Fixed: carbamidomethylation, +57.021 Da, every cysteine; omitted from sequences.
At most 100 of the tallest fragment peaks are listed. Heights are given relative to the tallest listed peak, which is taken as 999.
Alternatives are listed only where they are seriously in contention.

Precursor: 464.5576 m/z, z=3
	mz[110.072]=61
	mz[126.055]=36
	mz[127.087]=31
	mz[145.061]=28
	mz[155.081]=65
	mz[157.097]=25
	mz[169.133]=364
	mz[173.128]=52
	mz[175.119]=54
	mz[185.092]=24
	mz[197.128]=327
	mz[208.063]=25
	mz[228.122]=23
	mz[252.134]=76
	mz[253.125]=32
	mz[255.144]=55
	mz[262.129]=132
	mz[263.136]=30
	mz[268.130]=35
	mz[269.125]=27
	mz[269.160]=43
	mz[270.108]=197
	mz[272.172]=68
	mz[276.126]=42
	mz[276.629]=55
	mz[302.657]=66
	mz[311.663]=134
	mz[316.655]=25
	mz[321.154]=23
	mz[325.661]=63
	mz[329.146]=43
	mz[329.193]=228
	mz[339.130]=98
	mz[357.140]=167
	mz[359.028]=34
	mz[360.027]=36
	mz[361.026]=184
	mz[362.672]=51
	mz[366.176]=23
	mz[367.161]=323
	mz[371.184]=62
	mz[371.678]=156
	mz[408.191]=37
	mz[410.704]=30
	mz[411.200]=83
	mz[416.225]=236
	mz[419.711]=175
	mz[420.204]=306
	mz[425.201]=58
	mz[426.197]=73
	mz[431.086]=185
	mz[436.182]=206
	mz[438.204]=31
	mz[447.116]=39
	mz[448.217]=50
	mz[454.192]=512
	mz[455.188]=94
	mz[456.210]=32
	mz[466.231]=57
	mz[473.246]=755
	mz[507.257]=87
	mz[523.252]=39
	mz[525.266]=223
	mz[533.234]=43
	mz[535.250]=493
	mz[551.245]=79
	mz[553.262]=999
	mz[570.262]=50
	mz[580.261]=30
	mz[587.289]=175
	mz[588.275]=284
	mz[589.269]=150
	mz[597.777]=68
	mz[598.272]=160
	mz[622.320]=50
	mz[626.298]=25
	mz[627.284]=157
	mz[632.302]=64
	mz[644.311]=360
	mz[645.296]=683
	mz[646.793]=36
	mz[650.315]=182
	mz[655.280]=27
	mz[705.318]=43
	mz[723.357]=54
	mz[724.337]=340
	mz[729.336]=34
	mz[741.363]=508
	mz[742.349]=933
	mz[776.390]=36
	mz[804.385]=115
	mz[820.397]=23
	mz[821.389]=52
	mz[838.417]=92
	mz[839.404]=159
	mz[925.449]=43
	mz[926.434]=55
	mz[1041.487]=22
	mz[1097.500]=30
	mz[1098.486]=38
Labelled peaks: 127.087: internal PG-CO | 145.061: internal GS | 155.081: internal PG | 157.097: internal SP-CO | 169.133: a2 | 175.119: y1 | 185.092: internal SP | 197.128: b2 | 228.122: y5-H2O++ | 252.134: internal PPG | 255.144: y2-NH3 | 270.108: internal PGD | 272.172: y2 | 329.193: y3 | 357.140: internal PGDS | 362.672: y8-H2O++ | 367.161: internal PPGD | 371.678: y8++ | 411.200: y9-H2O++ | 416.225: y4 | 420.204: y9++ | 448.217: b5-H2O | 454.192: internal PPGDS | 466.231: b5 | 473.246: y5 | 525.266: a6 | 535.250: b6-H2O | 551.245: internal PPGDSP | 553.262: b6 | 570.262: y6-H2O | 588.275: y6 | 589.269: y13-H2O++ | 598.272: y13++ | 622.320: a7 | 627.284: y7-H2O | 632.302: b7-H2O | 645.296: y7 | 646.793: y14++ | 650.315: b7 | 724.337: y8-H2O | 742.349: y8 | 776.390: a9 | 804.385: b9 | 821.389: y9-H2O | 839.404: y9 | 926.434: y10 | 1098.486: y12
Candidates, best first: {"VPPGDSPPGN(+0.98)GSGPR": "95%"}
PTMs: deamidation on N10
Theoretical neutral mass: 1390.6477 Da
Mass error: +2.3 ppm
Share of listed intensity explained: 70%
Cleavages seen: 13 of 14
Species: Homo sapiens
Precursor neutral mass: 1390.651 Da
Order not fixed by the main ion series: G4-D5

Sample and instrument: Sample from Homo sapiens. Protease for the digest: trypsin. Acquired with HCD fragmentation.